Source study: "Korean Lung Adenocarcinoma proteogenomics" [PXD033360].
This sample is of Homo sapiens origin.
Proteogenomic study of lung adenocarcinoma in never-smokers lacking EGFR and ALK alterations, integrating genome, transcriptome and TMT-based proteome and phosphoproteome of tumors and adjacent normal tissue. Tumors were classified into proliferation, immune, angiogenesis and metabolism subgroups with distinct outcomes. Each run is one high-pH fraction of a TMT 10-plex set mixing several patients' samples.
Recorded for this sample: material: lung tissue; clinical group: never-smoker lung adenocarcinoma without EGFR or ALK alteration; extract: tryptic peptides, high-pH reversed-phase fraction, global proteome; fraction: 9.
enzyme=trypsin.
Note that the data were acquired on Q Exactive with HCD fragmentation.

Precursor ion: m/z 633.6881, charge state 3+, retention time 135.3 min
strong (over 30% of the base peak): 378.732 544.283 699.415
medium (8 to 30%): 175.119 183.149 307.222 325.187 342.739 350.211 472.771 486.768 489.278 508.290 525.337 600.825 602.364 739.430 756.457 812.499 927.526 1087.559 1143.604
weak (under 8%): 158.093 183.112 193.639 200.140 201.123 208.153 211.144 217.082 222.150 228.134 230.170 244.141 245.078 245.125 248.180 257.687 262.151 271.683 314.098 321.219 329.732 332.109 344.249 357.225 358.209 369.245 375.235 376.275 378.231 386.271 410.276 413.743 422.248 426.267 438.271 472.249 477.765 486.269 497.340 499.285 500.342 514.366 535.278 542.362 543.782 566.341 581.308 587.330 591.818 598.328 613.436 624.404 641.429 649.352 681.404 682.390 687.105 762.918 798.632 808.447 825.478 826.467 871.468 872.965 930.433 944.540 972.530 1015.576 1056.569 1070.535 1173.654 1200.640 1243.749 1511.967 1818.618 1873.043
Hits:
- [TMT6plex]-RGVVDSEDLPLNISR (prob. 80%)
- [TMT6plex]-RGVVDSEDIPLNLSR (prob. 20%)
These differ only by I and L, which have the same mass.
Measured neutral mass: 1898.042 Da
Fragment ions (best match):
544.28: b(8)^2
699.42: y(6)
378.73: b(5)^2
1087.56: b(8)
489.28: y(4)
812.50: y(7)
602.36: y(5)
325.19: int PLN
525.34: b(3)-NH3
600.83: b(9)^2
175.12: y(1)
183.15: int LP-CO
756.46: b(5)
486.77: b(7)^2
1143.60: y(10)
350.21: y(6)^2
927.53: y(8)
739.43: b(5)-NH3
422.25: b(6)^2
211.14: int LP
1070.54: b(8)-NH3
535.28: b(8)-H2O^2
624.40: b(4)-NH3
682.39: y(6)-NH3
228.13: int LN
262.15: y(2)
245.13: y(2)-NH3
438.27: int LPLN
649.35: b(10)^2
944.54: a(7)
375.24: y(3)
230.17: cleaved tag
1200.64: b(9)
200.14: int LN-CO
321.22: b(4)^2
332.11: int DSE
426.27: b(2)-NH3
158.09: y(1)-NH3
472.25: y(4)-NH3
681.40: y(6)-H2O
542.36: b(3)
477.77: b(7)-H2O^2
514.37: a(3)
826.47: b(6)-NH3
271.68: b(3)^2
314.10: int DSE-H2O
972.53: b(7)
201.12: int IS
358.21: y(3)-NH3
222.15: b(2)^2
386.27: b(1)
641.43: b(4)
217.08: int SE
762.92: b(12)^2
193.64: b(1)^2
1056.57: y(9)
613.44: a(4)
825.48: b(6)-H2O
591.82: b(9)-H2O^2
183.11: int IS-H2O
244.14: y(2)-H2O
245.08: int ED
357.23: y(3)-H2O